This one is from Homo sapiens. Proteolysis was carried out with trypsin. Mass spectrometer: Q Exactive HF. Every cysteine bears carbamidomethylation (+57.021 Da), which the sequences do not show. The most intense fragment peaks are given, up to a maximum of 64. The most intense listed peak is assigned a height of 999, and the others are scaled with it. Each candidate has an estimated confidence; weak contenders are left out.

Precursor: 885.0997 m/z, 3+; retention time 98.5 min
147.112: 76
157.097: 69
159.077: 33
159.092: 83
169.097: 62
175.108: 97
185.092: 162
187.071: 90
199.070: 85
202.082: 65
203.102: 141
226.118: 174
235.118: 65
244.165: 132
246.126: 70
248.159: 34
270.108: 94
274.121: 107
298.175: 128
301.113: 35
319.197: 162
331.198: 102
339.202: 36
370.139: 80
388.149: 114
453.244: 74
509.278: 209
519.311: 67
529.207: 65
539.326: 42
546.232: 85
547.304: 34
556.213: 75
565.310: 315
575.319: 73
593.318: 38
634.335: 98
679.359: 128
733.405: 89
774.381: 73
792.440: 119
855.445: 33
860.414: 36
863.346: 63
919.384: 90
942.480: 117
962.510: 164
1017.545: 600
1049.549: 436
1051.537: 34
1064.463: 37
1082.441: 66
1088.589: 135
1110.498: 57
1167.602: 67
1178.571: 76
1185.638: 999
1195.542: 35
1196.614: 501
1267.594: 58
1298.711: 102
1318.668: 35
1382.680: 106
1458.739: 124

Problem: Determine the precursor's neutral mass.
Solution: That works out to 2652.277 Da: (m/z − 1.00728) × 3.

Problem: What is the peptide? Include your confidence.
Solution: TTLSNGGCQYLCLPAPQINPHSPK
Assignment confidence: 99%
Not ruled out: none

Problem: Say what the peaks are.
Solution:
mz,ion
147.112,y1
244.165,y2
331.198,y3
565.310,y5
679.359,y6
792.440,y7
1017.545,y9
509.278,y9++
1088.589,y10
1185.638,y11
593.318,y11++
1298.711,y12
1458.739,y13
203.102,b2
919.384,b9
1082.441,b10
1195.542,b11
157.097,y3-H2O++
226.118,y4-NH3++
547.304,y5-H2O
185.092,b2-H2O
298.175,b3-H2O
1064.463,b10-H2O
175.108,a2
169.097,int. PA
202.082,int. SN
235.118,int. PH
246.126,int. LC-CO
274.121,int. LC
339.202,int. PQI
453.244,int. PQIN

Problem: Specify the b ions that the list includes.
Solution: b2, b9, b10 and b11.

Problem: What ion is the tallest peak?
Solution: For m/z 1185.638, the assignment is y11: the last 11 residues (PAPQINPHSPK), charge 1+.

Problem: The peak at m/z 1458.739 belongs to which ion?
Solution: Peak m/z 1458.739 -> y13: the last 13 residues (CLPAPQINPHSPK), charge 1+.

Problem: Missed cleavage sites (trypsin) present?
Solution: The peptide contains none.